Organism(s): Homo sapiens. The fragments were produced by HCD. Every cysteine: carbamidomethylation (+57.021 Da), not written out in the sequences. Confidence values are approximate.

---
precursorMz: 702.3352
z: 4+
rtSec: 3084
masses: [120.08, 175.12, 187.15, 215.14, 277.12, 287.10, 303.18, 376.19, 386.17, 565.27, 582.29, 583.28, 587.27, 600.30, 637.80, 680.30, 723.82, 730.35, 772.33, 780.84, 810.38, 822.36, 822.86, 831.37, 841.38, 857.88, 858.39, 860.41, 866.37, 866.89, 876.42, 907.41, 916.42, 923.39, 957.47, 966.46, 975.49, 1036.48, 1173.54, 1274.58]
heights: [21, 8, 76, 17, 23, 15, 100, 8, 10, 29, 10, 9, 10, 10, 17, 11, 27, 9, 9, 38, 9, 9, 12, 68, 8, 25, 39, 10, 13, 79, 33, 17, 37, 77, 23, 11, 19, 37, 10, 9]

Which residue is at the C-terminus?
Arginine, R.

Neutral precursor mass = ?
Evaluating 4 × (m/z − 1.00728) gives 2805.312 Da.

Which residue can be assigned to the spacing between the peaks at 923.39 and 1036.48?
Gap 113.09: leucine or isoleucine (L/I), residue mass 113.08.

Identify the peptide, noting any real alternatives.
TIDNGVFEVVATNGDTHLGGEDFDQR (secure)

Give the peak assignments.
mz,ion
120.08,imm(F)
175.12,y(1)
187.15,a(2)
215.14,b(2)
277.12,internal-FE
287.10,internal-DNG
303.18,y(2)
376.19,internal-VFE
386.17,internal-DNGV
565.27,y(4)
582.29,b(6)-H2O
587.27,y(10)(2+)
600.30,b(6)
637.80,y(11)(2+)
680.30,y(5)
723.82,y(13)(2+)
730.35,b(7)-NH3
772.33,y(14)-NH3(2+)
780.84,y(14)(2+)
822.36,y(15)-H2O(2+)
822.86,y(15)-NH3(2+)
831.37,y(15)(2+)
857.88,y(16)-H2O(2+)
858.39,y(16)-H2O(2+) isotope
866.37,y(7)
866.89,y(16)(2+)
876.42,b(8)
907.41,y(17)-H2O(2+)
916.42,y(17)(2+)
923.39,y(8)
957.47,b(9)-H2O
975.49,b(9)
1036.48,y(9)
1173.54,y(10)
1274.58,y(11)

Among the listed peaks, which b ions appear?
b2, b6, b8 and b9.

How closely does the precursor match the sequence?
The calculated value is m/z 702.3283, and the resulting error is +9.8 ppm.

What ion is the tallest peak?
Peak at m/z 303.18, assigned y(2): the last 2 residues (QR), charge 1+.